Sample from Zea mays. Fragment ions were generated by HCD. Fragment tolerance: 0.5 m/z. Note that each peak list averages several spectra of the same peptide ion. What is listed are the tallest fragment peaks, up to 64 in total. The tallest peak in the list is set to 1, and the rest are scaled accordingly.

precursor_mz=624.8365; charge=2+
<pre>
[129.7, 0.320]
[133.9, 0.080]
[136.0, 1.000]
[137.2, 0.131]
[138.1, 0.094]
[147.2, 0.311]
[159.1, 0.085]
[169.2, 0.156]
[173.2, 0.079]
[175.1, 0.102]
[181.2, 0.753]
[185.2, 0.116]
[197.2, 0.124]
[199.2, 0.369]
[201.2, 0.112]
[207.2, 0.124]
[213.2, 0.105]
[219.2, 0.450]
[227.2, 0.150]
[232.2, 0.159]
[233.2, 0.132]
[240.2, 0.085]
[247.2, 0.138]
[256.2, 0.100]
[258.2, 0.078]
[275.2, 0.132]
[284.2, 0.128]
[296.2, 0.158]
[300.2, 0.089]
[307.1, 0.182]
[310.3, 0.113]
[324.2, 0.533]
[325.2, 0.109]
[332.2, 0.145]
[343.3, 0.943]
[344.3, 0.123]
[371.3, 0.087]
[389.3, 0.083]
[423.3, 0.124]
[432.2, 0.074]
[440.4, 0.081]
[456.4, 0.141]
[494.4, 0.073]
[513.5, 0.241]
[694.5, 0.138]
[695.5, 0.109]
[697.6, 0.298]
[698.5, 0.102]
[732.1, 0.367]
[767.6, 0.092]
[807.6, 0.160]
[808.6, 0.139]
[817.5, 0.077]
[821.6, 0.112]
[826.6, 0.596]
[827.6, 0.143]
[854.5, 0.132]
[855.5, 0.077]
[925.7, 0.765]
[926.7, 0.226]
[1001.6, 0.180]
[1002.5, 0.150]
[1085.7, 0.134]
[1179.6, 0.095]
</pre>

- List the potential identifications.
  YC[Carbamidomethyl]VEALGLPVK, 0.99

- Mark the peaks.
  {"343.3": "y3", "925.7": "y9", "826.6": "y8", "324.2": "b2", "147.2": "y1", "697.6": "y7", "513.5": "y5", "926.7": "y9 isotope", "296.2": "a2", "827.6": "y8 isotope", "456.4": "y4", "1085.7": "y10", "423.3": "b3", "698.5": "y7 isotope"}

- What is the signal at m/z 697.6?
  The signal at m/z 697.6 corresponds to y7, namely the last 7 residues (ALGLPVK), charge 1+.